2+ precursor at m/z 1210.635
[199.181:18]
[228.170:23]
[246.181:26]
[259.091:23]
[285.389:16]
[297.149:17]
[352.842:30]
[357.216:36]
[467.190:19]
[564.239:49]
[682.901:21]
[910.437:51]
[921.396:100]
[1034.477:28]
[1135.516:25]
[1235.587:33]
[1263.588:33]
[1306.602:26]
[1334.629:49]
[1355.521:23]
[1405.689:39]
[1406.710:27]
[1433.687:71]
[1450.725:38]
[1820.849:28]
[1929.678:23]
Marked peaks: 921.40: b7 | 1433.69: b13 | 910.44: b16++ | 1334.63: b12 | 564.24: b4 | 1405.69: a13 | 357.22: y3-H2O | 1263.59: b11 | 1235.59: a11 | 1034.48: b8 | 246.18: y2 | 1135.52: b9 | 228.17: y2-H2O | 259.09: int EE
Rank 1: YREDIEDLTGAAVKEEIIEVK (0.90)
Modified residues: none; Elemental formula: C106H174N26O38; Calculated mass: 2419.2482 Da; Share of listed intensity explained: 67%; Backbone bonds with an ion: 9 of 20; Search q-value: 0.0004; Observed mass: 2419.255 Da; Residues whose order the peaks leave open: Y1-D4, I5-D7, G10-A11, K14-E16, I17-E19, V20-K21

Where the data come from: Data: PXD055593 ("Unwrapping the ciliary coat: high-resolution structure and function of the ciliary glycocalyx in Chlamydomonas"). This one is from Chlamydomonas reinhardtii. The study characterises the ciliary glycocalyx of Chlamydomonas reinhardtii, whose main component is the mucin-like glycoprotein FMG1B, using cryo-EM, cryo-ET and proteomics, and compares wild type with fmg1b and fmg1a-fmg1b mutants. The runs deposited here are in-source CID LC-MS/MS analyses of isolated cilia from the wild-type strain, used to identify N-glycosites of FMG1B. Conditions of this sample: strain: M32; genotype: wild type; material: isolated cilia. Proteolysis: trypsin. The instrument in this experiment was Q Exactive HF; ions were fragmented by HCD.